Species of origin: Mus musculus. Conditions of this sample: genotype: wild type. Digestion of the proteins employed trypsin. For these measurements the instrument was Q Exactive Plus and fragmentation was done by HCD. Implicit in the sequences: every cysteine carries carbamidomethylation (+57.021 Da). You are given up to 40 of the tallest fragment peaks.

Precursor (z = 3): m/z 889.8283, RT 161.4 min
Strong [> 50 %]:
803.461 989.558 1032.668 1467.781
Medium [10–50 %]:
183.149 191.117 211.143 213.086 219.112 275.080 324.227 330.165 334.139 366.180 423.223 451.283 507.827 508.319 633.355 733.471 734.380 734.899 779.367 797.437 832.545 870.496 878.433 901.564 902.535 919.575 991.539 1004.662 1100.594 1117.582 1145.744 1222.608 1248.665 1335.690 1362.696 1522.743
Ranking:
#1 VPPRGIIVSIICNMQSVGLNSTALK (good)
Theoretical neutral mass: 2666.4612 Da
Matched intensity: 52%
Source protein: Serine beta-lactamase-like protein LACTB, mitochondrial (Lactb, Q9EP89)
Protein positions: 516-540
Order taken from the database: V1-I7, M14-Q15, G18-L19, N20-K25
Peak assignments: y8 803.461 | y10 989.558 | b10 1032.668 | b11 1145.744 | y9 902.535 | y11-NH3 1100.594 | b9 919.575 | b9-H2O 901.564 | b7 733.471 | a10 1004.662 | b8 832.545 | y6 633.355 | b9-H2O^2 451.283 | y14 1522.743 | internal-CN 275.080 | b10-NH3^2 508.319 | y12 1248.665 | y13 1362.696 | b10-H2O^2 507.827